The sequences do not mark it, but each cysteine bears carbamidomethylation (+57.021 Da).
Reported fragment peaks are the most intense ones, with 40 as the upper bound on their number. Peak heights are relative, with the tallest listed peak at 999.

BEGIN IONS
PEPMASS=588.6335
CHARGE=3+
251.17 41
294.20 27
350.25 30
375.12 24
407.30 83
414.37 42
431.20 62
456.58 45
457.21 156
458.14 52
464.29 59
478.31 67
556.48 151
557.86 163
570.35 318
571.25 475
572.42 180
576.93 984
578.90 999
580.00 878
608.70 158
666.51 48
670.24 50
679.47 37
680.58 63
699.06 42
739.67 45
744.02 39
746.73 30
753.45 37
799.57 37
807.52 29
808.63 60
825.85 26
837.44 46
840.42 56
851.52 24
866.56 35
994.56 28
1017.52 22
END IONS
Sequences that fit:
1. K(+4.03)EGTGSTATSSSSTAGAAGK(+4.03) | 90%
Molecular formula: C68H110[2H]8N22O32
Matched intensity: 8%
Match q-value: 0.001
Protein match: Eukaryotic translation initiation factor 3 subunit H (EIF3H, O15372)
Species: Homo sapiens
Neutral mass: 1762.879 Da
Residues whose order the peaks leave open: K1-T9, S13-T14, A17-K20
Matched peaks:
ion	m/z
y5	407.30
y6	478.31
y11^2	464.29
y10	840.42
y8	666.51
b9	837.44
b15^2	679.47
y9	753.45
y4	350.25

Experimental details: Taxon: Homo sapiens. Sample conditions: strain: Flp-In T-REx 293; material: cells; time: 3 h induction. Proteins were cut into peptides with trypsin. Data acquired on LTQ Orbitrap Elite. MS2 resolution: low (0.5 m/z tolerance).